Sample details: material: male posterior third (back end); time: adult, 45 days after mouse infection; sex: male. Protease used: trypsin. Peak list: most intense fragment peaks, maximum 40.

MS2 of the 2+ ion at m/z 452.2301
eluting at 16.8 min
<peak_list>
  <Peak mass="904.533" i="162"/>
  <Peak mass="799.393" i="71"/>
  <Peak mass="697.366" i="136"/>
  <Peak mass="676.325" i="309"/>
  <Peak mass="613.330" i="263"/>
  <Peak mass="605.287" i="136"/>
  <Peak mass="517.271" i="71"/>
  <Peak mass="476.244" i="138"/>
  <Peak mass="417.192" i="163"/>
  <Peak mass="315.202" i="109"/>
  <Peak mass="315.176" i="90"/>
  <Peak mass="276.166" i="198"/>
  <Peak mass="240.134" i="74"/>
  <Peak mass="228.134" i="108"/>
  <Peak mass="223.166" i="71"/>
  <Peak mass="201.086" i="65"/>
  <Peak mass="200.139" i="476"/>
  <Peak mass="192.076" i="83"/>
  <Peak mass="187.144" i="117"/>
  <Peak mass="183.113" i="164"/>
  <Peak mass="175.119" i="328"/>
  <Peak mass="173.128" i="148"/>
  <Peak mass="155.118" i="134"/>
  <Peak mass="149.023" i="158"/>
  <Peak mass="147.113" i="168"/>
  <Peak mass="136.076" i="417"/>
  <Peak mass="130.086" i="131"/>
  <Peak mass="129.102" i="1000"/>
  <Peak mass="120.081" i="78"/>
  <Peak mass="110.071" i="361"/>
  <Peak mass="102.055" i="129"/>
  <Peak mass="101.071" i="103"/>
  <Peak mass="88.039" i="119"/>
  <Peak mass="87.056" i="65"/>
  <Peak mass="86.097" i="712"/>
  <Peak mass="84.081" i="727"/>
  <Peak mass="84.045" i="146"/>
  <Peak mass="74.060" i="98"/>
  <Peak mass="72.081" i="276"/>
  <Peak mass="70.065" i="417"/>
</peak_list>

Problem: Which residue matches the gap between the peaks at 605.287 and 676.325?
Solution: The gap is 71.038, which matches alanine (A), residue mass 71.037.

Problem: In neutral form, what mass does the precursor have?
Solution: By the relation M = (m/z − 1.00728) × 2, M is 902.446 Da.

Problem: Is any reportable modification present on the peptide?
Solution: No, there is none to report.

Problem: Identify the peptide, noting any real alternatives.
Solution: NLAEAETR (prob. 99%)

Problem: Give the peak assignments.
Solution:
Imm-T	74.060
Imm-E-H2O	84.045
Imm-L/I	86.097
a1	87.056
Imm-E	102.055
y1	175.119
a2	200.139
b2	228.134
y2	276.166
y4	476.244
y5	605.287
y6	676.325

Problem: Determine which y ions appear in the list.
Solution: y1, y2, y4, y5 and y6.

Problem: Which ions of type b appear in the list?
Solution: b2.

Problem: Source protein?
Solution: Tropomyosin-1 (A0A5K4FBW8), residues 139 to 146.